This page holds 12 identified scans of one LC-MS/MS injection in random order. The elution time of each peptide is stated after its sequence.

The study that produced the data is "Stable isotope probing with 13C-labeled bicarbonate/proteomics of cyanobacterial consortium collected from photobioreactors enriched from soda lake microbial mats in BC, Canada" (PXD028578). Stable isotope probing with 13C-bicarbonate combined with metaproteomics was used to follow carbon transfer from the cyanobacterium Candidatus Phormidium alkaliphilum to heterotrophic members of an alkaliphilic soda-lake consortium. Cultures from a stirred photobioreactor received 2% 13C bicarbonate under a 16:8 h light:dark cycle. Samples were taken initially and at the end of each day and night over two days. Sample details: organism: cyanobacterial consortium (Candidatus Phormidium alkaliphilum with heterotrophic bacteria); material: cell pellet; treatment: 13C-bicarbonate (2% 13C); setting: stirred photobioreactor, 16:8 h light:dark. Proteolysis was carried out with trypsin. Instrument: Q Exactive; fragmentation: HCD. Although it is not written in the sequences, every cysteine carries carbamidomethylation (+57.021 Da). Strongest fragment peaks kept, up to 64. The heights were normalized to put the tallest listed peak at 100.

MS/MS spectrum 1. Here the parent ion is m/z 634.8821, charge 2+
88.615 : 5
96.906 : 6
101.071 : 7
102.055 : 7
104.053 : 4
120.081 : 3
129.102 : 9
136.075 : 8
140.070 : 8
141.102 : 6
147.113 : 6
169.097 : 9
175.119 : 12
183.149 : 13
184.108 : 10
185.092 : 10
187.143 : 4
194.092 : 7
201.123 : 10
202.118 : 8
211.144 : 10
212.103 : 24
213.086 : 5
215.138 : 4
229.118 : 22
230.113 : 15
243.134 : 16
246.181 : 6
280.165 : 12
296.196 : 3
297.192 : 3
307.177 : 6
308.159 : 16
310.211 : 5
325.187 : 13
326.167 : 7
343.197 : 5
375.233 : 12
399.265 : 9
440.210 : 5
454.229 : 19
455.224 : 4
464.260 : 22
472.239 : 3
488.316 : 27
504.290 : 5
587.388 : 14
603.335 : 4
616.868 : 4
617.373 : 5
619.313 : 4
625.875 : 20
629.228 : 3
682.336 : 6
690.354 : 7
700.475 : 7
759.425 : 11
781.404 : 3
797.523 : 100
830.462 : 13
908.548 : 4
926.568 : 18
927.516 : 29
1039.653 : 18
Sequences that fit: {"QTLEPLVISLR": "99%"}
Ion assignments: a1+ 101.071, immonium E 102.055, y1+ 175.119, PL-CO internal 183.149, TL-CO internal 187.143, IS internal 201.123, a2+ 202.118, PL internal 211.144, b2-H2O+ 212.103, b2-NH3+ 213.086, TL internal 215.138, b2+ 230.113, LE internal 243.134, PLV internal 310.211, b3-H2O+ 325.187, b3-NH3+ 326.167, b3+ 343.197, y3+ 375.233, y7++ 399.265, b4-H2O+ 454.229, b4+ 472.239, y4+ 488.316, y5+ 587.388, prec-H2O++ 625.875, y6+ 700.475, y7+ 797.523, y8-H2O+ 908.548, y8+ 926.568, y9+ 1039.653
Probable co-eluting peptide: LDLPAGVDIEVK (2+), giving y1+ 147.113, b2+ 229.118, y2+ 246.181, y5+ 603.335, y7+ 759.425, b8+ 781.404, y8+ 830.462, y9+ 927.516
tR = 157.1 min

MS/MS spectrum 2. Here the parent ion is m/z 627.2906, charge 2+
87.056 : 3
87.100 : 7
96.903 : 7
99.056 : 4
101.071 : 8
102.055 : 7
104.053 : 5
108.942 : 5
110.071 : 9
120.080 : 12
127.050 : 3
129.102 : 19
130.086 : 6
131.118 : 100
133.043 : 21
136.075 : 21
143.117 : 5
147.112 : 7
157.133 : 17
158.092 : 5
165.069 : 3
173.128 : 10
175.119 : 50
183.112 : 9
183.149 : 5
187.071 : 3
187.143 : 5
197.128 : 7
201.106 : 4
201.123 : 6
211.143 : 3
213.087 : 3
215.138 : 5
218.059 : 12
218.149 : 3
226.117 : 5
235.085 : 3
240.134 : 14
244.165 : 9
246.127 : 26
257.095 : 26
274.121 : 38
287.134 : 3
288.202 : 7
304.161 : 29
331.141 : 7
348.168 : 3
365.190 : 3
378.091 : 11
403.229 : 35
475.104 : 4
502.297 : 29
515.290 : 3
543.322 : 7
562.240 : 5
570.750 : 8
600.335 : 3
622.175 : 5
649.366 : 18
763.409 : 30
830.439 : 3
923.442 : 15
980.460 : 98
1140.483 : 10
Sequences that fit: {"LCGCNFVVER": "99%"}
Ion assignments: immonium N 87.056, immonium E 102.055, immonium F 120.080, immonium C(cam) 133.043, y1-NH3+ 158.092, y1+ 175.119, CG internal 218.059, a2+ 246.127, b2+ 274.121, y2-NH3+ 287.134, y2+ 304.161, b3+ 331.141, CGC internal 378.091, y3+ 403.229, y4+ 502.297, y9-NH3++ 562.240, y9++ 570.750, y5+ 649.366, y6+ 763.409, y7+ 923.442, y8+ 980.460, y9+ 1140.483
tR = 93.7 min

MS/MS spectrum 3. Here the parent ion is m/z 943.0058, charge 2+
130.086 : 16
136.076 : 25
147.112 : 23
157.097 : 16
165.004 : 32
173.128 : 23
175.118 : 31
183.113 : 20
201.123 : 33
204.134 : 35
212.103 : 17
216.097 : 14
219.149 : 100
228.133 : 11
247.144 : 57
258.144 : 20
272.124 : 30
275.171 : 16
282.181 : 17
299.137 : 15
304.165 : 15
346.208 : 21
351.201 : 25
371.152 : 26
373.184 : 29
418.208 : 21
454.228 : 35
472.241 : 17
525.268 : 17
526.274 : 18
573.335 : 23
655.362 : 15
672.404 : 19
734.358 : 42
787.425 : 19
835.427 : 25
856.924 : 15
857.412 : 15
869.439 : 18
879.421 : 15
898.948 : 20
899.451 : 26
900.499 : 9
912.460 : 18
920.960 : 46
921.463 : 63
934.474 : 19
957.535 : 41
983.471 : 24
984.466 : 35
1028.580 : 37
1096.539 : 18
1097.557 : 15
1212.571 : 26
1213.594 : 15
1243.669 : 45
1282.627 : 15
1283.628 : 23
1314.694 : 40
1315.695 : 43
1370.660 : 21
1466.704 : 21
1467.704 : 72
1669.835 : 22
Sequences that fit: {"VTVGDVASQAGLDVNLAQK": "99%"}
Ion assignments: y1-NH3+ 130.086, y1+ 147.112, a2+ 173.128, b2-H2O+ 183.113, b2+ 201.123, y2-NH3+ 258.144, VGD internal 272.124, y2+ 275.171, b3-H2O+ 282.181, y3+ 346.208, b5-H2O+ 454.228, b5+ 472.241, y5+ 573.335, y6+ 672.404, y7+ 787.425, y8+ 900.499, prec-NH3++ 934.474, y9+ 957.535, y10+ 1028.580, b13+ 1213.594, y12+ 1243.669, y13+ 1314.694, y13+ isotope 1315.695
tR = 152.3 min

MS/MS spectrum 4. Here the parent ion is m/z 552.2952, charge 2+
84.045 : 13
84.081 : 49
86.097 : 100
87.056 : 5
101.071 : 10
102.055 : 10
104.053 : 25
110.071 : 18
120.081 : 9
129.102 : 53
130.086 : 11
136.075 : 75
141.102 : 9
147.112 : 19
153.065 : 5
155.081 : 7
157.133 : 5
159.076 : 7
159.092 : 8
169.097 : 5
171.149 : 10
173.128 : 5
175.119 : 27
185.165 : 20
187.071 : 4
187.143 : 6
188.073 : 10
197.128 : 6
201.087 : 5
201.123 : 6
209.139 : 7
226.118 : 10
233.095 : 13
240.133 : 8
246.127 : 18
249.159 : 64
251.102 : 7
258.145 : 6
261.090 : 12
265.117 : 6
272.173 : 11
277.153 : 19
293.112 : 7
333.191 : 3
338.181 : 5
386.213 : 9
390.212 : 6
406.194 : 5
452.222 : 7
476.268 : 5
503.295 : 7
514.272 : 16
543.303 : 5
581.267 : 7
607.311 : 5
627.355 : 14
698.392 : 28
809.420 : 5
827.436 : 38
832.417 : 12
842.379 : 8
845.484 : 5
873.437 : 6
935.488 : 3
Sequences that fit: {"LYEALQNPR": "99%"}
Ion assignments: immonium E-H2O 84.045, immonium L/I 86.097, immonium N 87.056, immonium Q 101.071, immonium E 102.055, immonium Y 136.075, y1+ 175.119, EA internal 201.087, a2+ 249.159, YE-CO internal 265.117, y2+ 272.173, b2+ 277.153, YE internal 293.112, y3+ 386.213, b3+ 406.194, y4+ 514.272, y5+ 627.355, y6+ 698.392, y7-H2O+ 809.420, y7+ 827.436, b7+ 832.417
tR = 78.6 min

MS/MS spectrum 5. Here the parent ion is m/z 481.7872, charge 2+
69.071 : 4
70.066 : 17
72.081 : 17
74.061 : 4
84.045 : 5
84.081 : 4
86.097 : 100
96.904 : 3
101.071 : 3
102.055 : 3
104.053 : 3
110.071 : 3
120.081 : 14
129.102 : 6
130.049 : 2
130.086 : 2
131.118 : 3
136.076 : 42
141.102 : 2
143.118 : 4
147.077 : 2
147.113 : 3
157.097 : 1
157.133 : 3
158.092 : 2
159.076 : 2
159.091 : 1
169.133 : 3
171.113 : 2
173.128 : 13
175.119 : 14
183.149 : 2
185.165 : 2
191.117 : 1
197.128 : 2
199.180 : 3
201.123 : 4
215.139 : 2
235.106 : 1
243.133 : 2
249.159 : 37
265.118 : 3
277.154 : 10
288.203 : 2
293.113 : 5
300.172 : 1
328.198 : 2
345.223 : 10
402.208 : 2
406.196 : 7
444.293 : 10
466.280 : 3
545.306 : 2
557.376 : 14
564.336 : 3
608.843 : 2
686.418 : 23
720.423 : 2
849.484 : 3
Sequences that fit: {"IYELVGIR": "95%"}
Ion assignments: immonium V 72.081, immonium E-H2O 84.045, immonium L/I 86.097, immonium E 102.055, VG-CO internal 129.102, immonium Y 136.076, GI-CO internal 143.118, VG internal 157.097, y1-NH3+ 158.092, GI internal 171.113, y1+ 175.119, EL-CO internal 215.139, EL internal 243.133, a2+ 249.159, YE-CO internal 265.118, b2+ 277.154, y2+ 288.203, YE internal 293.113, y3-NH3+ 328.198, y3+ 345.223, b3+ 406.196, y4+ 444.293, y5+ 557.376, y6+ 686.418, y7+ 849.484
tR = 122.0 min

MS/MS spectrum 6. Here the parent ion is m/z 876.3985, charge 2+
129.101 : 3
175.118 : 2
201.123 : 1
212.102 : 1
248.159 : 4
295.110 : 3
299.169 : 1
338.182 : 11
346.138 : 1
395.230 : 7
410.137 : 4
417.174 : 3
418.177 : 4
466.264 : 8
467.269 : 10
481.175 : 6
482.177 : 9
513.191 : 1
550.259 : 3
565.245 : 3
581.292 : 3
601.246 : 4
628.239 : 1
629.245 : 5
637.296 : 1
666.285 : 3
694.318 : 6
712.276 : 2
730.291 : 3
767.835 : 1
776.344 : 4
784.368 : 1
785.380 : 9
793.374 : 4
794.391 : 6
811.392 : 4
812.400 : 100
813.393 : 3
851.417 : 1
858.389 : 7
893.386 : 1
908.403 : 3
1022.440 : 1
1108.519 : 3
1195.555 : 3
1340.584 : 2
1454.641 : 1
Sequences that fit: {"LSPNGNFNDVGSPDYR": "90%"}
Ion assignments: y1+ 175.118, b2+ 201.123, y2+ 338.182, y4+ 550.259, y5+ 637.296, y6+ 694.318, y14-NH3++ 767.835, y14++ 776.344, y7+ 793.374, y8+ 908.403, y9+ 1022.440, y12+ 1340.584, y13+ 1454.641
tR = 103.2 min

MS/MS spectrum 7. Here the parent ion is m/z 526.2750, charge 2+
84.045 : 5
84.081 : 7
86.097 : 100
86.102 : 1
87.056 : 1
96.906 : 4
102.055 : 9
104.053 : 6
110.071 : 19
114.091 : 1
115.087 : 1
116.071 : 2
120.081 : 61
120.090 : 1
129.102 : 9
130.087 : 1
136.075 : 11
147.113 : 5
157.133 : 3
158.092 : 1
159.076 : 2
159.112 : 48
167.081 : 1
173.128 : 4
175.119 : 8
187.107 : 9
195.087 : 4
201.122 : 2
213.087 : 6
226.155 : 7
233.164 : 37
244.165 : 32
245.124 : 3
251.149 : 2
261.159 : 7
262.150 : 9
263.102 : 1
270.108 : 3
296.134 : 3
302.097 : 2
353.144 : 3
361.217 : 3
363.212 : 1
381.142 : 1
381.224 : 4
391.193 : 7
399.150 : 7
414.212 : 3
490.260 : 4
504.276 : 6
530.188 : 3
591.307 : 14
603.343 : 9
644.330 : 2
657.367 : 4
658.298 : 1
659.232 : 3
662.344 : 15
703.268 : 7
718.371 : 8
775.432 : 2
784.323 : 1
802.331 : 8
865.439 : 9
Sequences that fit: {"SVFDLESVR": "95%"}
Ion assignments: immonium E-H2O 84.045, immonium L/I 86.097, immonium E 102.055, immonium F 120.081, y1-NH3+ 158.092, a2+ 159.112, y1+ 175.119, b2+ 187.107, FD internal 263.102, y3+ 361.217, y4+ 490.260, y5+ 603.343, y6+ 718.371, y7+ 865.439
Probable co-eluting peptide: GHTYEDVLASIESR (3+), giving b2+ 195.087, y2+ 262.150, b3+ 296.134, y3+ 391.193, y4+ 504.276, y5+ 591.307, y6+ 662.344, b6+ 703.268, y7+ 775.432, b7+ 802.331
tR = 129.3 min

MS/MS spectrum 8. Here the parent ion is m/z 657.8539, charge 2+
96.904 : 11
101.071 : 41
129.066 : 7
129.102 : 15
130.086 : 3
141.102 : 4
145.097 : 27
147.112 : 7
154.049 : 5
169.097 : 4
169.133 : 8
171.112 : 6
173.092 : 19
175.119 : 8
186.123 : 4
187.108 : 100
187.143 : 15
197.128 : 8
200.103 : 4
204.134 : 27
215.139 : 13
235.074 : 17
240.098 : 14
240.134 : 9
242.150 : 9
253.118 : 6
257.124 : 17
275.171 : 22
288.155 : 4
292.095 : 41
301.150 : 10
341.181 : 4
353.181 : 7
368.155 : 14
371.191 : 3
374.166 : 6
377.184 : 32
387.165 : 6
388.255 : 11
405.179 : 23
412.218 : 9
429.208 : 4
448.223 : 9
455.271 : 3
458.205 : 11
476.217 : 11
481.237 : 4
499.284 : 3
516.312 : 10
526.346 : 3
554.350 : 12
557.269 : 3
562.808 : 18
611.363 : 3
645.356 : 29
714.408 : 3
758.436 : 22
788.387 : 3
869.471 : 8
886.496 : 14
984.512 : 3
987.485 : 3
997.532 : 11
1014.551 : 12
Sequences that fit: {"TAQQQIEQLAGK": "99%"}
Ion assignments: immonium Q 101.071, AG internal 129.066, y1-H2O+ 129.102, y1-NH3+ 130.086, a2+ 145.097, y1+ 147.112, b2+ 173.092, y2-H2O+ 186.123, y2-NH3+ 187.108, AQ internal 200.103, y2+ 204.134, QI internal 242.150, QQ internal 257.124, y3+ 275.171, b3+ 301.150, QIE-H2O internal 353.181, QIE internal 371.191, y4+ 388.255, b4+ 429.208, y5-NH3+ 499.284, y5+ 516.312, b5+ 557.269, y10-H2O++ 562.808, y6+ 645.356, y7+ 758.436, y8-NH3+ 869.471, y8+ 886.496, y9-NH3+ 997.532, y9+ 1014.551
tR = 88.7 min

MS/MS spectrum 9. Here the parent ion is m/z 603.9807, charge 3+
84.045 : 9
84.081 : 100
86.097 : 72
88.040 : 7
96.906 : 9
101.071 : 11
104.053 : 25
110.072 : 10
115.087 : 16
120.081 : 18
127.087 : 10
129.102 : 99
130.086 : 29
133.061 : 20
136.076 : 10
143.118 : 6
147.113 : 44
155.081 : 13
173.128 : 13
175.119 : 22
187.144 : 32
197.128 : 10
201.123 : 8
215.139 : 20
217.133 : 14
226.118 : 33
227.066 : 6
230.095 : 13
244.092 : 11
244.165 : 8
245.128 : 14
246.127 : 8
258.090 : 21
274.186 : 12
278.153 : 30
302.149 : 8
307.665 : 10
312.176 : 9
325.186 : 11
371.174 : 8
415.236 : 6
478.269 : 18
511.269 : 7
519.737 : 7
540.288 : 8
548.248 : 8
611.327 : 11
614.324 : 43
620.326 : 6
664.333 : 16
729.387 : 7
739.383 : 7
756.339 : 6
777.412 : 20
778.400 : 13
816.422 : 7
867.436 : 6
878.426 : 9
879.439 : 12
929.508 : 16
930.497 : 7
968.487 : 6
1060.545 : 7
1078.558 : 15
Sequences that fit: {"LSPCLTGLTQQAHEVR": "99%"}
Ion assignments: immonium E-H2O 84.045, immonium L/I 86.097, immonium Q 101.071, immonium H 110.072, a2+ 173.128, y1+ 175.119, b2+ 201.123, y2+ 274.186, y4+ 540.288, y5+ 611.327, y11++ 620.326, y6+ 739.383, y7+ 867.436, y8+ 968.487
tR = 102.6 min

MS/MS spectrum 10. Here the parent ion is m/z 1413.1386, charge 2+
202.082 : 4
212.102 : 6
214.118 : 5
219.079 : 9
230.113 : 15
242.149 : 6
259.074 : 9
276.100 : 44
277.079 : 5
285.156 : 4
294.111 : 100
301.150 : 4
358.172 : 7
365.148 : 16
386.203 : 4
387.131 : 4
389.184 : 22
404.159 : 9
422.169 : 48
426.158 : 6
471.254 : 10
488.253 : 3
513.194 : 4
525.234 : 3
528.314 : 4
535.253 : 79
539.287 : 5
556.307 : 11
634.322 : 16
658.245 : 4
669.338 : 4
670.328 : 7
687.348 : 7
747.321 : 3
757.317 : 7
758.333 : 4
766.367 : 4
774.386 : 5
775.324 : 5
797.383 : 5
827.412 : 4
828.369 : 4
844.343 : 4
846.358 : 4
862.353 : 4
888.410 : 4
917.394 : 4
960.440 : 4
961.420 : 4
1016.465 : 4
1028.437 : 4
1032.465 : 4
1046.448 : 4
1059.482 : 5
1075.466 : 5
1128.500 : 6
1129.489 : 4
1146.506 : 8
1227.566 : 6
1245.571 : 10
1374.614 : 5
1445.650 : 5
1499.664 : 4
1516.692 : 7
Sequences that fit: {"NVATGLMSADDAVEAASYFDYVIGAM[Oxidation]Q": "99%"}
Ion assignments: b2+ 214.118, MS internal 219.079, y2-CH4SO+ 230.113, IGA internal 242.149, y2-H2O+ 276.100, b3+ 285.156, y2+ 294.111, y3-CH4SO+ 301.150, y4-CH4SO+ 358.172, y3+ 365.148, b4+ 386.203, GLMS internal 389.184, y4-H2O+ 404.159, y4+ 422.169, y5-CH4SO+ 471.254, SYFD internal 513.194, FDYV internal 525.234, a6+ 528.314, y5+ 535.253, b6-NH3+ 539.287, b6+ 556.307, y6+ 634.322, b7-H2O+ 669.338, b7+ 687.348, b8+ 774.386, y7+ 797.383, b9-H2O+ 827.412, b10+ 960.440, y9+ 1059.482, b11+ 1075.466, b12-H2O+ 1128.500, b12-NH3+ 1129.489, b12+ 1146.506, b13-H2O+ 1227.566, b13+ 1245.571, b14+ 1374.614, b15+ 1445.650, b16-NH3+ 1499.664, b16+ 1516.692
tR = 238.5 min

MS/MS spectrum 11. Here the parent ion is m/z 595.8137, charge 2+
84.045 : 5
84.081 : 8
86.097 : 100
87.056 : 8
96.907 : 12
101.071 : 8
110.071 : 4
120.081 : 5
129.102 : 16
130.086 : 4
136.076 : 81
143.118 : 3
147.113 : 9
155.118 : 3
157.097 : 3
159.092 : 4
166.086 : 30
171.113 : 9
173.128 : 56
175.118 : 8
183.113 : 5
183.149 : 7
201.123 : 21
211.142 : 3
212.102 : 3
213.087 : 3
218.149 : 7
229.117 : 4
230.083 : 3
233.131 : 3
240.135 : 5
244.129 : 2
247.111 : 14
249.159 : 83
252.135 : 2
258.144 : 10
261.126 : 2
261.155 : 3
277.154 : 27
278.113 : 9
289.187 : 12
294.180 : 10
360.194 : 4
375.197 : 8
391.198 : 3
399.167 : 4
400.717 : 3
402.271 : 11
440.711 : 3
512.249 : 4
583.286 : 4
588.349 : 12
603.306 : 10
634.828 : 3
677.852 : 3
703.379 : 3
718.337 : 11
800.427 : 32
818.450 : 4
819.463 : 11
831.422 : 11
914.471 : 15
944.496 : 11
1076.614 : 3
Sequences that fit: {"LYNPDWLAAK": "99%"}
Ion assignments: immonium K-NH3 84.081, immonium L/I 86.097, immonium N 87.056, y1-H2O+ 129.102, y1-NH3+ 130.086, immonium Y 136.076, y1+ 147.113, immonium W 159.092, y2-NH3+ 201.123, NP internal 212.102, PD internal 213.087, y2+ 218.149, a2+ 249.159, b2+ 277.154, YN internal 278.113, y3+ 289.187, b3+ 391.198, PDW internal 399.167, y7++ 400.717, y4+ 402.271, PDWL internal 512.249, PDWLA internal 583.286, y5+ 588.349, y6+ 703.379, y7+ 800.427, y8+ 914.471
Probable co-eluting peptide: VM[Oxidation]IIDLDAER (2+), giving y1+ 175.118, b2+ 247.111, b3+ 360.194, y3+ 375.197, y5+ 603.306, y6+ 718.337, y7+ 831.422
tR = 127.6 min

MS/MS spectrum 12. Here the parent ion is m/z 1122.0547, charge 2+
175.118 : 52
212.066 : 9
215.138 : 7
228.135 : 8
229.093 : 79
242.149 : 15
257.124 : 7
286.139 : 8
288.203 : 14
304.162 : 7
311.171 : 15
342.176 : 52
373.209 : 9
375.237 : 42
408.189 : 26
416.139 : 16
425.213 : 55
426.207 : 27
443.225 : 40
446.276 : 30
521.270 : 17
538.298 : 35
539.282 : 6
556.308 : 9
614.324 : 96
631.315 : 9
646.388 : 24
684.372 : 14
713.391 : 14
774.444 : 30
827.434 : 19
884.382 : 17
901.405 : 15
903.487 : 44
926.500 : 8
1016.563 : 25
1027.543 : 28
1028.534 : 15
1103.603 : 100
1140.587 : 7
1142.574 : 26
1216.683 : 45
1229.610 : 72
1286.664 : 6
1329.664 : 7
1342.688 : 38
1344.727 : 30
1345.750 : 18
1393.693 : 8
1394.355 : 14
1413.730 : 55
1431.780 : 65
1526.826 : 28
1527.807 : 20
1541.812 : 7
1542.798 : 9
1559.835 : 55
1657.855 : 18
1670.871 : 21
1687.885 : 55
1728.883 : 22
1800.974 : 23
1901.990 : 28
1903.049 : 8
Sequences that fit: {"NGEDVAMLAISDTVNVPAAAER": "99%"}
Ion assignments: y1+ 175.118, DVA internal 286.139, y2+ 304.162, NVP internal 311.171, b4+ 416.139, y6+ 614.324, y7+ 713.391, y8+ 827.434, b9-NH3+ 884.382, b9+ 901.405, y9+ 926.500, y10+ 1027.543, y11+ 1142.574, y12+ 1229.610, y13+ 1342.688, y14+ 1413.730, y15+ 1526.826, y16+ 1657.855, y17+ 1728.883
tR = 180.6 min